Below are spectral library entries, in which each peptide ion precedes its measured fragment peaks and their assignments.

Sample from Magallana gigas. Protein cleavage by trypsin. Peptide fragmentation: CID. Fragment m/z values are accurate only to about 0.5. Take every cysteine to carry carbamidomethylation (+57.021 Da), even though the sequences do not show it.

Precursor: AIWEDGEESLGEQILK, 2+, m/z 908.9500
486.35 17
501.33 20 y4
615.36 17 b5
650.30 17
687.45 100 y6
688.46 31 y6 isotope
776.55 15
777.55 15
787.64 17
800.61 28 y7
801.46 35 b7
802.46 20 b7 isotope
803.95 20
808.57 18
816.91 76 y14++
817.63 87
825.87 18
827.60 26
831.79 56
832.62 15
837.90 29
852.31 18
869.23 30
874.42 16
876.55 14
877.55 16
879.70 16
881.70 15
886.98 22
887.61 52 y8
888.53 37 y8 isotope
890.88 29
891.57 22
892.18 25
893.44 23
894.62 15
896.96 24
897.72 20
899.18 19
900.30 35 prec-H2O++
930.32 19 b8
971.49 46
972.35 18
988.12 16
1007.53 15
1016.48 49 y9
1017.48 32
1018.43 22
1020.68 21
1038.61 21
1112.59 35 b10-H2O
1113.59 17 b10-H2O isotope
1130.53 37 b10
1141.82 20
1202.63 49 y11
1203.62 22 y11 isotope
1205.41 33
1290.81 15
1316.59 19 b12
1317.71 37 y12
1318.63 21 y12 isotope
1446.74 18 y13
1557.76 17 b14
1671.89 15
How sure: 99%